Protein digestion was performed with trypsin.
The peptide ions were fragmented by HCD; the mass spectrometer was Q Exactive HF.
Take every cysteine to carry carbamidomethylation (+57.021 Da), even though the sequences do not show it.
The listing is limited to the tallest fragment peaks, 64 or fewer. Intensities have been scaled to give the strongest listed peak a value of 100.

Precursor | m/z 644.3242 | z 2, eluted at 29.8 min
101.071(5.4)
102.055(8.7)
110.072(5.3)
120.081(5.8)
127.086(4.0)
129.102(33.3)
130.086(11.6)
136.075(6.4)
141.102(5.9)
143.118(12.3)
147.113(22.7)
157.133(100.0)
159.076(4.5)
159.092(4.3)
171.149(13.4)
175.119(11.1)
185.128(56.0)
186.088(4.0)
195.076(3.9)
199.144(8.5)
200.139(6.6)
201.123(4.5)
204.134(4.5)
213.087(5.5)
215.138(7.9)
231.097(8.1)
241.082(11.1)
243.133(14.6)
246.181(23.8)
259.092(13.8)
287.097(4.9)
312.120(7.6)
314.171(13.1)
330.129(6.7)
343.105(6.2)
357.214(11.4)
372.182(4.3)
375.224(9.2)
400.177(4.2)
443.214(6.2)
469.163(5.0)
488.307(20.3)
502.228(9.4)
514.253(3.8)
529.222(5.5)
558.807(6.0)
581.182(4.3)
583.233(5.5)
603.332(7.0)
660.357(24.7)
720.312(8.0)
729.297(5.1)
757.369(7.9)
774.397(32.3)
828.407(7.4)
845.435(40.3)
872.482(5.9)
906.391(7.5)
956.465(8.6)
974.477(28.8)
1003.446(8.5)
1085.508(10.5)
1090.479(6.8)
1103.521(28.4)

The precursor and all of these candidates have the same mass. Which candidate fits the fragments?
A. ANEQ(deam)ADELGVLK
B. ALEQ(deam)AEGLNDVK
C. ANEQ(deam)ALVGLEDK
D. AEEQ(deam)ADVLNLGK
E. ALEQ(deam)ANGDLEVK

E; ALEQ(deam)ANGDLEVK.

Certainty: 99%
What each peak is: 102.055 imm(E), 129.102 y1-H2O, 130.086 y1-NH3, 147.113 y1, 157.133 a2, 185.128 b2, 186.088 int. AN, 215.138 int. LE-CO, 231.097 int. EQ(deam)-CO, 241.082 int. EQ(deam)-H2O, 243.133 int. LE, 246.181 y2, 259.092 int. EQ(deam), 287.097 int. NGD, 312.120 int. EQ(deam)A-H2O, 314.171 b3, 330.129 int. EQ(deam)A, 357.214 y3-H2O, 375.224 y3, 443.214 b4, 488.307 y4, 514.253 b5, 603.332 y5, 660.357 y6, 757.369 y7-NH3, 774.397 y7, 828.407 y8-NH3, 845.435 y8, 956.465 y9-H2O, 974.477 y9, 1085.508 y10-H2O, 1103.521 y10